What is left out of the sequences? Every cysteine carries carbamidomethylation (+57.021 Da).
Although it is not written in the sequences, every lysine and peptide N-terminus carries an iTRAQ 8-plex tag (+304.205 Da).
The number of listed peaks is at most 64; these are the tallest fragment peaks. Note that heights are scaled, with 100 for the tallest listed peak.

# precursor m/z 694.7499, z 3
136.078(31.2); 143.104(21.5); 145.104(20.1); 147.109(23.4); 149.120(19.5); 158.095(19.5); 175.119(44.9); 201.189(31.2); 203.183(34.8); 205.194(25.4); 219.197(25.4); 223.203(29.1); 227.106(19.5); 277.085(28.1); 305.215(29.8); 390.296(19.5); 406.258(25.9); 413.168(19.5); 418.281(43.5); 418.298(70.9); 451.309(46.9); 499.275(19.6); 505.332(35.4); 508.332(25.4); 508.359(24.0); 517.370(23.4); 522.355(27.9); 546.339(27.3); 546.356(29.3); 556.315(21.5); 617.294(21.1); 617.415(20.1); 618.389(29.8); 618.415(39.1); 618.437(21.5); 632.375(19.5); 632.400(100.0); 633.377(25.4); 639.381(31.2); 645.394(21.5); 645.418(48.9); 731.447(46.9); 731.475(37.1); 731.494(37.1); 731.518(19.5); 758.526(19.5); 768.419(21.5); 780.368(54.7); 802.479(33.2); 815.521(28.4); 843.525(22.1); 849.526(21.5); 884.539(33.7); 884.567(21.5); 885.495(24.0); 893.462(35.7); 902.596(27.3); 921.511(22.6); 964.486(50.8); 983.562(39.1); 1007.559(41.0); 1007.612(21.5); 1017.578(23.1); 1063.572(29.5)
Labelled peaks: 390.30 a1 | 418.30 b1 | 451.31 y1 | 508.33 y2 | 546.36 b2 | 617.42 a3 | 639.38 y3 | 645.42 b3 | 768.42 y4 | 815.52 b5 | 884.54 b6-H2O
Best hit: IQVLGSLVSLEMGK 99%
Mods: only the fixed ones
Chemical formula: C79[13C]14H164N22[15N]2O26S
Explained intensity: 19%
Bond coverage: 8 of 13
From protein: aldehyde dehydrogenase (NAD(+)) (ALDH7A1, A0ABI7ZYH5)
Order not fixed by the main ion series: L4-G5, S6-L10

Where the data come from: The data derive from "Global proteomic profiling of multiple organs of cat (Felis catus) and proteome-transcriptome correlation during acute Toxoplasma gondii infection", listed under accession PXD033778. The sample under study is from Felis catus. Protease used: trypsin. Measured on TripleTOF 5600.